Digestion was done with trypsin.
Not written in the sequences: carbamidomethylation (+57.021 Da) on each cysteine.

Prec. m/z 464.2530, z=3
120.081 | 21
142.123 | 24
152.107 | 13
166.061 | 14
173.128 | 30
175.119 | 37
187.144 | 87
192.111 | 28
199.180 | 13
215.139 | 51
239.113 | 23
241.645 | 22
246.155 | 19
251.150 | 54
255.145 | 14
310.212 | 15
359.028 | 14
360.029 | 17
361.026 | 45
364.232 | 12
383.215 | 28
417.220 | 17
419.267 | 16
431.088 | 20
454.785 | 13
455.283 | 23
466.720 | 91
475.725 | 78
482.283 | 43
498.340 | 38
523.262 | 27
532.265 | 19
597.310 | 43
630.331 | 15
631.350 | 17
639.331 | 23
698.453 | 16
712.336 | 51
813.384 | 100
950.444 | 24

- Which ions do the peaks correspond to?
  - 175.119: y1
- 246.155: y2
- 383.215: y3
- 192.111: y3++
- 482.283: y4
- 241.645: y4++
- 597.310: y5
- 712.336: y6
- 813.384: y7
- 950.444: y8
- 475.725: y8++
- 532.265: y9++
- 639.331: y11++
- 215.139: b2
- 466.720: y8-H2O++
- 523.262: y9-H2O++
- 630.331: y11-H2O++
- 310.212: b3-H2O
- 187.144: a2
- 239.113: internal-HT
- 251.150: internal-LH
- 364.232: internal-ILH

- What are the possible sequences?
  1. LTILHTN(+0.98)DVHAR: 99%